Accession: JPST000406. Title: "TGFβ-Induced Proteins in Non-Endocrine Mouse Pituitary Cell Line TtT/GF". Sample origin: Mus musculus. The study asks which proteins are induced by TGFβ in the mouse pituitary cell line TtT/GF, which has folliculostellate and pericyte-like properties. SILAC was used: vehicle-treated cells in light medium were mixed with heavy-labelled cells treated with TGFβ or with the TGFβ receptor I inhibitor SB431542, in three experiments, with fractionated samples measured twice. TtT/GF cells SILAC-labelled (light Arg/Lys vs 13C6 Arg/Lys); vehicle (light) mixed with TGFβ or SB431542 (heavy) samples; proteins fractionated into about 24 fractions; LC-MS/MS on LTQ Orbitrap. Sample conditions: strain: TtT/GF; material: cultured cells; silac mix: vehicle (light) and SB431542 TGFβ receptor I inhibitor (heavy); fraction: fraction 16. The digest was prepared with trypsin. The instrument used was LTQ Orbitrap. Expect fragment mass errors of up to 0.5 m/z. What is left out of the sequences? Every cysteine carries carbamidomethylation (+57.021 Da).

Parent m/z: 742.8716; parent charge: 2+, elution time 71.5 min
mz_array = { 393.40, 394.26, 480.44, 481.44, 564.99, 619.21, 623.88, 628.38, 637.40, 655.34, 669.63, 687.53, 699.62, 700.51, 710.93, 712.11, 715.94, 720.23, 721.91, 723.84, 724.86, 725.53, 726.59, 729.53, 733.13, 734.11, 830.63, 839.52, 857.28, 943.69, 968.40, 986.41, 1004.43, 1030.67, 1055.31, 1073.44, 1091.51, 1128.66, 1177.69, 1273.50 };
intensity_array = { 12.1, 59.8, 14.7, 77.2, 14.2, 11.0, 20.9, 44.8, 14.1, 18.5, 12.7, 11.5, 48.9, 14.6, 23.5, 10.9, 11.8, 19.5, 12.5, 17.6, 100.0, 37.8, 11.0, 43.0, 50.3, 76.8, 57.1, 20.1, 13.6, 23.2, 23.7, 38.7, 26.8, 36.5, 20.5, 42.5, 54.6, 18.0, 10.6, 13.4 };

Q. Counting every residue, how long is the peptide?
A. Its length is 14 residues.

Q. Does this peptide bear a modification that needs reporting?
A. Yes, this peptide has a heavy SILAC label on K14.

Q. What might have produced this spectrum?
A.
  GYSFSLTTFSPSGK(+6) (high)

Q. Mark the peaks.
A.
| m/z | ion |
|---|---|
| 394.26 | y4 |
| 481.44 | y5 |
| 628.38 | y6 |
| 729.53 | y7 |
| 830.63 | y8 |
| 943.69 | y9 |
| 1030.67 | y10 |
| 1177.69 | y11 |
| 655.34 | b6 |
| 857.28 | b8 |
| 1004.43 | b9 |
| 1091.51 | b10 |
| 637.40 | b6-H2O |
| 839.52 | b8-H2O |
| 734.11 | p-H2O++ |